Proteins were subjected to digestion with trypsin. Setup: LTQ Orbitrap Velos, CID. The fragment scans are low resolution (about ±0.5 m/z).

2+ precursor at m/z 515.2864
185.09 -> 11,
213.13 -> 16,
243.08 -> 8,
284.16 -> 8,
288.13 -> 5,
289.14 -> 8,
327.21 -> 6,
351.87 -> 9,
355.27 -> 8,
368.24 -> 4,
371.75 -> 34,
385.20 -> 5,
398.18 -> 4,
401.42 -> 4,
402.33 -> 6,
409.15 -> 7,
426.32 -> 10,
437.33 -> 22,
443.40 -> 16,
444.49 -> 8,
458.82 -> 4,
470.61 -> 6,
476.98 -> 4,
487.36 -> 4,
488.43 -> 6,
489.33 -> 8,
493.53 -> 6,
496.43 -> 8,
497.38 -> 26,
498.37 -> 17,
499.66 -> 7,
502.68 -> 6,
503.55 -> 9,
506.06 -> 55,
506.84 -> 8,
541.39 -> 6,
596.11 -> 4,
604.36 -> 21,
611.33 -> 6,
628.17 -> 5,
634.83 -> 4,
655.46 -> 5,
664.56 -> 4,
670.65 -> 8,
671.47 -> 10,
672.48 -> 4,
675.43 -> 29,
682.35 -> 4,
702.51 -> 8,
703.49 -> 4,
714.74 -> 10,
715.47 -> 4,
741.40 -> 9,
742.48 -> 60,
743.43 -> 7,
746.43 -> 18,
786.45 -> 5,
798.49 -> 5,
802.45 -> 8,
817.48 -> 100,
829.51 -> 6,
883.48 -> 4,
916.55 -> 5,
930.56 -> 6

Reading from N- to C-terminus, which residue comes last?
R, that is, arginine.

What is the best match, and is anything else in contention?
IVAAADSIGGR [0.99]

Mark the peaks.
y9 = 817.48 | precursor-H2O++ = 506.06 | y7 = 675.43 | y6 = 604.36 | y8 = 746.43 | b2 = 213.13 | a2 = 185.09 | b5 = 426.32 | b8 = 741.40 | y3 = 289.14 | y5 = 489.33 | b4 = 355.27 | b3 = 284.16 | y4 = 402.33 | a4 = 327.21 | b6 = 541.39 | b9 = 798.49 | y10 = 916.55 | y4-NH3 = 385.20 | y10++ = 458.82

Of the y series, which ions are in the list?
y3, y4, y5, y6, y7, y8, y9 and y10.

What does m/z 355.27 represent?
The ion at m/z 355.27 is b4, corresponding to the first 4 residues (IVAA), charge 1+.